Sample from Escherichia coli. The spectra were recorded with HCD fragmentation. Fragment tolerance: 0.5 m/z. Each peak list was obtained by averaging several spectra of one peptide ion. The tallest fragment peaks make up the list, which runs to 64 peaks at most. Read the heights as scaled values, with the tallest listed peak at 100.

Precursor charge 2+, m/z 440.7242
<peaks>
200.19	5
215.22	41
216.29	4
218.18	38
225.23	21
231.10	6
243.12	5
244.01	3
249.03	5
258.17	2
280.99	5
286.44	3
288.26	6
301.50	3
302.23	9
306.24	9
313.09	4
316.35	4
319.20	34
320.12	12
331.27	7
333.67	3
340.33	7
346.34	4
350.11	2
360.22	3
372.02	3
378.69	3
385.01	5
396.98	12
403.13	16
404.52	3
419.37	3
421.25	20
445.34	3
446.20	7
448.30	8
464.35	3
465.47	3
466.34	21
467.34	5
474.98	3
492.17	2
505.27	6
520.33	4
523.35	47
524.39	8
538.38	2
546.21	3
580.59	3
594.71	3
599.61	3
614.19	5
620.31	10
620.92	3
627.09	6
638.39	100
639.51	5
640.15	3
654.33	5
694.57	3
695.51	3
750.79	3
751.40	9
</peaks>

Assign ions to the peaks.
218.18 [y2 +AK] | 319.20 [y3 +T] | 466.34 [y4 +F] | 523.35 [y5 +G] | 638.39 [y6 +D] | 751.40 [y7 +L] | 243.12 [b2 +EL] | 200.19 [y2-H2O] | 302.23 [y3-NH3] | 448.30 [y4-H2O] | 505.27 [y5-H2O] | 620.31 [y6-H2O] | 225.23 [b2-H2O] | 215.22 [a2] | 467.34 [y4 iso1] | 524.39 [y5 iso1] | 639.51 [y6 iso1]

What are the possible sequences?
ELDGFTAK
Probability: 99%
Other contenders: none

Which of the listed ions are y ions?
y2, y3, y4, y5, y6 and y7.

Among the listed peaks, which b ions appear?
b2.

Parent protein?
Glutamate synthase [NADPH] large chain (gltB, P09831), residues 1171 to 1178.